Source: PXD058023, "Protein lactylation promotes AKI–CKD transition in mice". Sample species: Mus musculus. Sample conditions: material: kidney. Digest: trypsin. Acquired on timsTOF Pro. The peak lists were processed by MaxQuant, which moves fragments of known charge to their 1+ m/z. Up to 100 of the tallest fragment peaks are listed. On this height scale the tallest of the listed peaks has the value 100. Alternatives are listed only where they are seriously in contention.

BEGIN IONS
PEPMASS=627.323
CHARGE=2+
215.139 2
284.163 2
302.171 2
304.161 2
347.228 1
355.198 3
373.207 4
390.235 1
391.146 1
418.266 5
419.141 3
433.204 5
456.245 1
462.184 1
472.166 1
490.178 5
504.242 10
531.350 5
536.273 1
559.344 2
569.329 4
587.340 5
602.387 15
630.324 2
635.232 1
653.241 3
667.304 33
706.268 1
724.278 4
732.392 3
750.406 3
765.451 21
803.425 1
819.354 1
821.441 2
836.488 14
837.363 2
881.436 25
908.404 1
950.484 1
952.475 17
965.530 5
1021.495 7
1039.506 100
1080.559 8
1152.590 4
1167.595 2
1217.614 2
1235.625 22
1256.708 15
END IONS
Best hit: TISAK[+86.0368]YAEER
Probability: 90%
Molecular formula: C54H88N14O20
Share of listed intensity explained: 62%
Cleavages seen: 8 of 9
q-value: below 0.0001
Protein match: Myosin-9 (Myh9, Q8VDD5)
Location: 1455-1464
Taxon: Mus musculus
Measured neutral mass: 1252.631 Da
Order not fixed by the main ion series: E9-R10
Peaks accounted for:
y8 1039.506
y5 667.304
y6 881.436
y7 952.475
y4 504.242
y8-H2O 1021.495
b5 587.340
y3 433.204
b5-H2O 569.329
b4 373.207
y9 1152.590
b4-H2O 355.198
b6 750.406
b6-H2O 732.392
b3 302.171
b2 215.139
b7 821.441
b3-H2O 284.163
a5 559.344
y2 304.161
b7-H2O 803.425
b8 950.484
internal SAK[+86.0368]Y 536.273